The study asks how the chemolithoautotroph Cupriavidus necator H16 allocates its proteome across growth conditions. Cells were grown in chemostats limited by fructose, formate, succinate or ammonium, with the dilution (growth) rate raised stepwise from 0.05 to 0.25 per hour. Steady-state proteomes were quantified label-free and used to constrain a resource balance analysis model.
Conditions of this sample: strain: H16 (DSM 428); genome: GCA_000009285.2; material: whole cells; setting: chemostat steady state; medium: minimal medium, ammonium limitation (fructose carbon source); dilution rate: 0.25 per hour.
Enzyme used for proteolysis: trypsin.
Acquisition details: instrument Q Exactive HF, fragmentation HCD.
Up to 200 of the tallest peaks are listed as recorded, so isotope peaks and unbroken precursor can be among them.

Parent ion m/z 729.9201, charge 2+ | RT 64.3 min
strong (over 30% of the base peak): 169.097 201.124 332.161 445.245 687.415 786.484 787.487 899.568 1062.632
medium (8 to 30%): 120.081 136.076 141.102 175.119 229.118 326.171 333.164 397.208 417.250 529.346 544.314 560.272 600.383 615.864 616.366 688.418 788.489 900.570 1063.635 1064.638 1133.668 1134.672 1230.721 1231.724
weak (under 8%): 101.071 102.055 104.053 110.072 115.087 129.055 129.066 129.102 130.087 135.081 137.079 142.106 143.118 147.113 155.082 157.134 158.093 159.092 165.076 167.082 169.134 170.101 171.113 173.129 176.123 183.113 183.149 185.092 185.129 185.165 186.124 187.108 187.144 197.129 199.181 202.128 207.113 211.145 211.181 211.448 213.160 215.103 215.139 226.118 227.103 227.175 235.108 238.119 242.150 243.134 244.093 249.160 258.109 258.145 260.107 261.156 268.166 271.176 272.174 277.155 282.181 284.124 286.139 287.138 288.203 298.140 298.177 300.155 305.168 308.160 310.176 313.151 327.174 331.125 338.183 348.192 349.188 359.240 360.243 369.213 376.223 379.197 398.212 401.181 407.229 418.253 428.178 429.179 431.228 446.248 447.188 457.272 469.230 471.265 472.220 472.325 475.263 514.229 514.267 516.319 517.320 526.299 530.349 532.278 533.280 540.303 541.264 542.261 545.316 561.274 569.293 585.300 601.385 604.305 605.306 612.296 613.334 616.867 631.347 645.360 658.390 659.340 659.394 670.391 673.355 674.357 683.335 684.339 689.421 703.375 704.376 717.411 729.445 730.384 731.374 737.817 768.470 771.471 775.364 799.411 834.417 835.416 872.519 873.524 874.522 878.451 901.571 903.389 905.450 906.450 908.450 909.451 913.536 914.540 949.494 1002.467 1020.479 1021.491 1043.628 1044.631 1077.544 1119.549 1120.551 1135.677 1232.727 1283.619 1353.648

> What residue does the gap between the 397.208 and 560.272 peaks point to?
The two peaks differ by 163.064; this matches tyrosine (Y), residue mass 163.063.

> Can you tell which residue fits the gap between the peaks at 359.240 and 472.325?
A residue mass of 113.084, that of leucine or isoleucine (L/I), matches the observed gap of 113.085.

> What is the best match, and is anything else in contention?
DLPAYIVSAGLALR (prob. 99%)

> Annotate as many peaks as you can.
786.484 [y8], 687.415 [y7], 169.097 [PA internal], 332.161 [PAY internal], 899.568 [y9], 1062.632 [y10], 787.487 [y8 13C], 201.124 [a2], 445.245 [LPAY internal], 900.570 [y9 13C], 529.346 [y5], 141.102 [PA-28 internal], 136.076 [imm Y], 688.418 [y7 13C], 1063.635 [y10 13C], 600.383 [y6], 175.119 [y1], 615.864 [y12^2], 1133.668 [y11], 1230.721 [y12], 397.208 [b4], 326.171 [b3], 616.366 [y12^2 13C], 560.272 [b5], 229.118 [b2], 1231.724 [y12 13C], 333.164 [PAY internal 13C], 544.314 [PAYIV internal], 1134.672 [y11 13C], 788.489 [y8 13C2], 1064.638 [y10 13C2], 359.240 [y3], 288.203 [y2], 446.248 [LPAY internal 13C], 530.349 [y5 13C], 249.160 [YI-28 internal], 901.571 [y9 13C2], 601.385 [y6 13C], 277.155 [YI internal], 532.278 [a5], 673.355 [b6], 170.101 [PA internal 13C], 561.274 [b5 13C], 689.421 [y7 13C2], 472.325 [y4], 101.071 [AG-28 internal], 143.118 [GL-28 internal], 157.134 [LA-28 internal], 545.316 [PAYIV internal 13C], 1232.727 [y12 13C2], 282.181 [LPA internal], 616.867 [y12^2 13C2], 1135.677 [y11 13C2], 185.129 [LA internal], 398.212 [b4 13C], 542.261 [b5-18], 235.108 [AY internal], 187.108 [VS internal], 202.128 [a2 13C], 185.165 [IV-28 internal], 137.079 [imm Y 13C], 533.280 [a5 13C], 379.197 [b4-18], 369.213 [a4], 242.150 [AGL internal], 213.160 [IV internal], 171.113 [GL internal], 631.347 [PAYIVS internal], 327.174 [b3 13C], 142.106 [PA-28 internal 13C], 674.357 [b6 13C], 211.145 [LP internal], 158.093 [y1-17], 183.149 [LP-28 internal], 207.113 [AY-28 internal], 376.223 [YIV internal], 348.192 [AYI internal], 298.177 [a3], 271.176 [y2-17], 176.123 [y1 13C], 258.145 [VSA internal], 645.360 [a6], 308.160 [b3-18], 670.391 [y7-17], 768.470 [y8-18], 129.066 [AG internal], 360.243 [y3 13C]

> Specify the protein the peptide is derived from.
Type IV pilus assembly protein PilM (pilM, A0AAE6DI99), residues 345 to 358.

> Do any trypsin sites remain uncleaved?
None were missed.

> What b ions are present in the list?
b2, b3, b4, b5 and b6.